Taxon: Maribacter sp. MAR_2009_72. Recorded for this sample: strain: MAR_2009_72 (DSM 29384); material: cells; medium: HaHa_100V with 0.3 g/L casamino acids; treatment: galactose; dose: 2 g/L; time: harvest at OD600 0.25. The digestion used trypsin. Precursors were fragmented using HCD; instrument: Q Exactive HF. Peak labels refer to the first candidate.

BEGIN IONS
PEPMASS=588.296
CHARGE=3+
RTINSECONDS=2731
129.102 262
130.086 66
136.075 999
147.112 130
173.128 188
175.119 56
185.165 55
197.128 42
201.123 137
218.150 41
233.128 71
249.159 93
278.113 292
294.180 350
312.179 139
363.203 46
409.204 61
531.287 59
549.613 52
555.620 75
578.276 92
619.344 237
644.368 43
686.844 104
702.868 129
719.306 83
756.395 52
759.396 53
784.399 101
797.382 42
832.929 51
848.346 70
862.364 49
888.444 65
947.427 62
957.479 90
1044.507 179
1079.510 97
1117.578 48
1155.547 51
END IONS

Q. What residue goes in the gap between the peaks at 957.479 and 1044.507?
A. The difference is 87.028, which corresponds to serine (S), residue mass 87.032.

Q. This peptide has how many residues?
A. Length: 16 residues.

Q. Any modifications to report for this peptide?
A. Modifications to report: none.

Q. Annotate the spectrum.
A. 147.112 [y1], 294.180 [y2], 409.204 [y3], 619.344 [y5], 756.395 [y6], 957.479 [y8], 1044.507 [y9], 686.844 [y12^2], 278.113 [b3], 129.102 [y1-H2O], 130.086 [y1-NH3], 1155.547 [y10-NH3], 578.276 [y10-NH3^2], 173.128 [internal-IS-CO], 201.123 [internal-IS], 136.075 [immonium Y]

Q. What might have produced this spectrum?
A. GGYISLQSNSHPIDFK
P(correct): 99%

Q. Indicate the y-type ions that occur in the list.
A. y1, y2, y3, y5, y6, y8, y9 and y12.

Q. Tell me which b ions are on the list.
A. b3.

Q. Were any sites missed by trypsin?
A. Missed sites: 0.